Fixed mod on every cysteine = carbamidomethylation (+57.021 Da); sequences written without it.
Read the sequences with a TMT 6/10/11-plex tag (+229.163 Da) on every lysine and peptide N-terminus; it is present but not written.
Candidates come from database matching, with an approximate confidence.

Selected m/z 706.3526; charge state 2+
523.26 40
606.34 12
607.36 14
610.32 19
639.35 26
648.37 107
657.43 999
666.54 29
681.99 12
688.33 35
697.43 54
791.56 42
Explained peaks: y6 791.56; b3-H3PO4 523.26; b4-H3PO4 610.32; precursor-H3PO4++ 657.43; precursor-H2O++ 697.43
Top hit: SHS(+79.97)SPGSSK - 55% / S(+79.97)HSSPGSSK - 25% / SHSS(+79.97)PGSSK - 5%
Localization is not certain.
Source protein: Protein piccolo (Pclo, Q9QYX7)

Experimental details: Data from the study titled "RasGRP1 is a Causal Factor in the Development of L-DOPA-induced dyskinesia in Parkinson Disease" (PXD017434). organism=Mus musculus. Proteins were cut into peptides with trypsin. Instrument: Orbitrap Fusion, CID. Fragments were measured at unit resolution, so match them within 0.5 m/z.